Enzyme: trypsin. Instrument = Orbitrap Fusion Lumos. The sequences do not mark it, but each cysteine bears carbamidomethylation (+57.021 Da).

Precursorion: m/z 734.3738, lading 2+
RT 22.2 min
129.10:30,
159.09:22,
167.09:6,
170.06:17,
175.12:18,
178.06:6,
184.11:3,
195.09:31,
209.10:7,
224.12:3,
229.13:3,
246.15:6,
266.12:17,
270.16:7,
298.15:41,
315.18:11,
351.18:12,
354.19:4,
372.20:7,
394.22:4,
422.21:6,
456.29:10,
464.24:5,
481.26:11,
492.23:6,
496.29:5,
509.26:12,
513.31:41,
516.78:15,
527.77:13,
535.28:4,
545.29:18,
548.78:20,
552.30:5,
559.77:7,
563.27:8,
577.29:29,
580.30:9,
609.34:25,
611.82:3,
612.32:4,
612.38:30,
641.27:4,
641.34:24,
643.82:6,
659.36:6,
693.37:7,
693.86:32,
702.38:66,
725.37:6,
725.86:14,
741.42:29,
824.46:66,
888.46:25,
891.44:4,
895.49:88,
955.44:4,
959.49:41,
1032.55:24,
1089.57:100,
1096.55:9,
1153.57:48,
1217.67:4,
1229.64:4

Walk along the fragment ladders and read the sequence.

A precursor at m/z 734.3738 with charge 2+ means a neutral mass of 1466.733 Da.

y series, reading in from the C-terminus, initial value water plus a proton (19.018):
y1 175.12: +156.10 = R
y2 246.15: +71.03 = A
y4 456.29: +210.14 = perhaps L/I + P (order unknown)
y5 513.31: +57.02 = G
y6 612.38: +99.07 = V
y7 741.42: +129.04 = E
y8 888.46: +147.04 = M(+15.99)
y9 959.49: +71.03 = A
y10 1096.55: +137.06 = H
y11 1153.57: +57.02 = G
Spacing between the final y ion and MH+: 314.17 = perhaps K + W (order unknown)

Here is the b series, read from the N-terminus and starting from a proton (1.007):
b2 315.18: +314.17 = perhaps K + W (order unknown)
b3 372.20: +57.02 = G
b4 509.26: +137.06 = H
b5 580.30: +71.04 = A
b? 955.44: +375.14 = an unassigned stretch

Putting the steps together: (314.17 Da)GHAM[Oxidation]EVG(210.14 Da)AR. This is not a full sequence.

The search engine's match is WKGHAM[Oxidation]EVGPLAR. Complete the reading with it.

- WK: calculated 314.174, observed 314.17
- PL: calculated 210.137, observed 210.14
The whole peptide comes to 1466.745 Da, against 1466.733 measured.

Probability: 99%
Peaks accounted for:
159.09	W immonium
167.09	int(GH-CO)
175.12	y1
195.09	int(GH)
209.10	int(HA)
229.13	y2-NH3
246.15	y2
266.12	int(GHA)
298.15	b2-NH3
315.18	b2
354.19	b3-H2O
372.20	b3
394.22	int(KGHA)
456.29	y4
481.26	a4
492.23	b4-NH3
496.29	y5-NH3
509.26	b4
513.31	y5
516.78	y10-CH4SO++
545.29	y11-CH4SO++
548.78	y10++
552.30	a5
563.27	b5-NH3
577.29	y11++
580.30	b5
609.34	y12-CH4SO++
612.38	y6
641.34	y12++
702.38	p-CH4SO++
725.37	p-H2O++
725.86	p-NH3++
741.42	y7
824.46	y8-CH4SO
888.46	y8
891.44	b8-CH4SO
895.49	y9-CH4SO
955.44	b8
959.49	y9
1032.55	y10-CH4SO
1089.57	y11-CH4SO
1096.55	y10
1153.57	y11
1217.67	y12-CH4SO
1229.64	b12-CH4SO